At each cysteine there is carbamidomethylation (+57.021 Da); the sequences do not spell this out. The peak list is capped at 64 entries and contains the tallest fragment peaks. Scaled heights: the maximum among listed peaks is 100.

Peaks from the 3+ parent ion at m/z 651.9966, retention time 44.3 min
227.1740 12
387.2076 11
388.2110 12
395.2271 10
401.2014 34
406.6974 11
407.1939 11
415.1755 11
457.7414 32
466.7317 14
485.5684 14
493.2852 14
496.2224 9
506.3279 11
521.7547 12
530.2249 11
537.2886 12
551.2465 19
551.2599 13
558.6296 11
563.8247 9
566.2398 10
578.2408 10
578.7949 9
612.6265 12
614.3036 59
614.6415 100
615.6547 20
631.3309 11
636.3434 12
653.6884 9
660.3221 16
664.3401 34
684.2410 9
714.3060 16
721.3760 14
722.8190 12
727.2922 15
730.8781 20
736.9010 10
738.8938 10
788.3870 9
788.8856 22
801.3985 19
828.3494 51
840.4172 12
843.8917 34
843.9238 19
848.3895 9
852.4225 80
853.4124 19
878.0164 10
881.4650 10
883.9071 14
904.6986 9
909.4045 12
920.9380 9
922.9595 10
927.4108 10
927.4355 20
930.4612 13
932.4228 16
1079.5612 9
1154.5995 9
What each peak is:
b7^2+	401.20
b8^2+	457.74
b5	551.26
b10^2+	563.82
y5-17	566.24
y16^3+	614.30
y16^3+ isotope	614.64
a6	636.34
b6	664.34
y6	714.31
y13^2+	730.88
y14^2+	788.39
b7	801.40
y7	828.35
y15-17^2+	843.92
y15^2+	852.42
y8-18	909.40
y16^2+	920.94
y8	927.44
First choice: IHQDGIHILVNMN[Deamidated]GYTK, 0.80

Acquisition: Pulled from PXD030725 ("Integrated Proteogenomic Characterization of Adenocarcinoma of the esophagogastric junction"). Species sampled: Homo sapiens. Proteomic and phosphoproteomic profiling of esophagogastric junction adenocarcinoma tumors and paired normal adjacent tissues from patients. The design supports tumor versus normal adjacent tissue comparisons and comparison of proteomic subtypes among tumors. The sample: material: esophagogastric junction tissue. Proteins were proteolysed with trypsin. Instrument: autoflex.